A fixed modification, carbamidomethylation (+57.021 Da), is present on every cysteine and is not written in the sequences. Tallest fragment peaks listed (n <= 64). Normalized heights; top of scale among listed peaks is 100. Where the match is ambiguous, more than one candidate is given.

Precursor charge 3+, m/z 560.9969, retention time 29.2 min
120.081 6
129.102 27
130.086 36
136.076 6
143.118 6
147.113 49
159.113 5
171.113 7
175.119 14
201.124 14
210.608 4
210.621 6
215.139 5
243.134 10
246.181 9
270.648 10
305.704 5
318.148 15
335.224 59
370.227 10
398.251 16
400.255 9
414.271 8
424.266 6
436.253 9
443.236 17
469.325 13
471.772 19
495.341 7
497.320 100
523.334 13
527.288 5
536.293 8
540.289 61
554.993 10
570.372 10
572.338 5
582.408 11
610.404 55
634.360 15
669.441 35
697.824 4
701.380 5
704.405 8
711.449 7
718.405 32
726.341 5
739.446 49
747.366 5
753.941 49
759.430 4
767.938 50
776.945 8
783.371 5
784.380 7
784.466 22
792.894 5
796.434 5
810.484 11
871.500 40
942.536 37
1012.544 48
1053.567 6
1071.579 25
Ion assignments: 147.113 = y1, 246.181 = y2, 159.113 = y3^2+, 414.271 = y4, 570.372 = y5, 669.441 = y6, 335.224 = y6^2+, 784.466 = y7, 871.500 = y8, 436.253 = y8^2+, 942.536 = y9, 471.772 = y9^2+, 1071.579 = y10, 536.293 = y10^2+, 398.251 = b4, 497.320 = b5, 610.404 = b6, 305.704 = b6^2+, 739.446 = b7, 370.227 = b7^2+, 810.484 = b8, 1012.544 = b10, 634.360 = b12^2+, 718.405 = b14^2+, 767.938 = b15^2+, 129.102 = y1-H2O, 130.086 = y1-NH3, 1053.567 = y10-H2O, 527.288 = y10-H2O^2+, 753.941 = y15-H2O^2+, 759.430 = b15-NH3^2+, 469.325 = a5, 582.408 = a6, 711.449 = a7, 554.993 = precursor-H2O^3+, 215.139 = internal-IE-CO, 243.134 = internal-IE, 424.266 = internal-VRPA
Possible identities:
1. RLGAVIEASDVRPAVK - confident, 99%
PTMs: none | Formula: C73H129N23O22 | Mass error: +0.4 ppm | Intensity explained: 78% | Cleavages seen: 12 of 15 | Neutral mass: 1679.969 Da | Residues the ladder does not order: R1-A4
Likely co-fragmented peptide: VAM(ox)VFGQM(ox)NEPPGNR [z=3] - 171.113 = b2, 175.119 = y1, 318.148 = b3, 443.236 = y4, 540.289 = y5, 783.371 = y7

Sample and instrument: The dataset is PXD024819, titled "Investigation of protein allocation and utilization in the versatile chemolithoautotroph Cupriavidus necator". Derived from Cupriavidus necator H16. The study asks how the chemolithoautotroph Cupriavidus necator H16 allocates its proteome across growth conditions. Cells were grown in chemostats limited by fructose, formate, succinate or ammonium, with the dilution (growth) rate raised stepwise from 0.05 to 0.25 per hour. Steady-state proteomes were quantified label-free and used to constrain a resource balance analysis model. Enzymatic digestion was performed using trypsin. Instrument: Q Exactive HF, HCD.